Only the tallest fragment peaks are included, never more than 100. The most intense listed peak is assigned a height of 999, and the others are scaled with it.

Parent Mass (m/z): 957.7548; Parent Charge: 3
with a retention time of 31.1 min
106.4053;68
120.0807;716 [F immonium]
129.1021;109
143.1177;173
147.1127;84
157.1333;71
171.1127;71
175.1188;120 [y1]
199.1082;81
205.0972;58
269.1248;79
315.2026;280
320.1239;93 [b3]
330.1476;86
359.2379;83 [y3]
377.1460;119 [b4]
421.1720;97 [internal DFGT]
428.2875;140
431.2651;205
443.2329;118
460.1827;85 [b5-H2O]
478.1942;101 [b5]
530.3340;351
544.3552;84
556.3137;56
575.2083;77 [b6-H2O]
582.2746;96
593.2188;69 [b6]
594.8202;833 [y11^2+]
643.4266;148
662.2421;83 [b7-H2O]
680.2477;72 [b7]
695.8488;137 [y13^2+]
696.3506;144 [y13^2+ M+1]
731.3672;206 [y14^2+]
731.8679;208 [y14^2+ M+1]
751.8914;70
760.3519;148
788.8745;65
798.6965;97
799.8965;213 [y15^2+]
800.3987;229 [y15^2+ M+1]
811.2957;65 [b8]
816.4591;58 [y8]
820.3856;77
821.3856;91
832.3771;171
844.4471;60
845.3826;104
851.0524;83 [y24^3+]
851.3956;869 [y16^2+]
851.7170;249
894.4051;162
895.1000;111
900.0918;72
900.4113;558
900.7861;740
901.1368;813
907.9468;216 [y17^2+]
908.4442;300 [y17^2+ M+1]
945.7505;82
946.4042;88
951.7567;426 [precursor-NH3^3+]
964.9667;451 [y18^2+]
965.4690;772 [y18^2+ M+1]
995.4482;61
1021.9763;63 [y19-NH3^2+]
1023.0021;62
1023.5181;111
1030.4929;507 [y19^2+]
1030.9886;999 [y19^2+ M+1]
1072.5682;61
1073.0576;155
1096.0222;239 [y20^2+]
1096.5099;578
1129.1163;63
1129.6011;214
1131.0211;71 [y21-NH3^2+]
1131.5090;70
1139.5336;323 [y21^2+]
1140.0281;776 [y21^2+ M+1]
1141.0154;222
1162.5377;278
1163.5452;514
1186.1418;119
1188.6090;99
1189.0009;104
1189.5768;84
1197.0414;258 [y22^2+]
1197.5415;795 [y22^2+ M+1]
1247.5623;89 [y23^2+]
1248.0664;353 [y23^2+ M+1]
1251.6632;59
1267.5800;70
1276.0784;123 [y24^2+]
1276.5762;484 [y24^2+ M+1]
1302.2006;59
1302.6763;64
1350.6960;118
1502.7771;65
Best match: GDFGTDSMMNICHASDSRESAAVELAR with an M+1 precursor (good)
Mods: none
Formula: C115H184N36O44S3
Monoisotopic mass: 2869.2429 Da
Matched intensity: 56%
Bonds covered: 16 of 26
Species: Akkermansia muciniphila
Residues the ladder does not order: G1-F3, S15-D16, S17-E19, S20-E24, L25-A26

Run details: Organism(s): Akkermansia muciniphila ATCC BAA-835. Recorded for this sample: strain: MucT (ATCC BAA-835); material: cells; medium: basal medium; treatment: vehicle control; time: 12 h. Protease: trypsin. Note that the data were acquired on Orbitrap Exploris 480 with HCD fragmentation.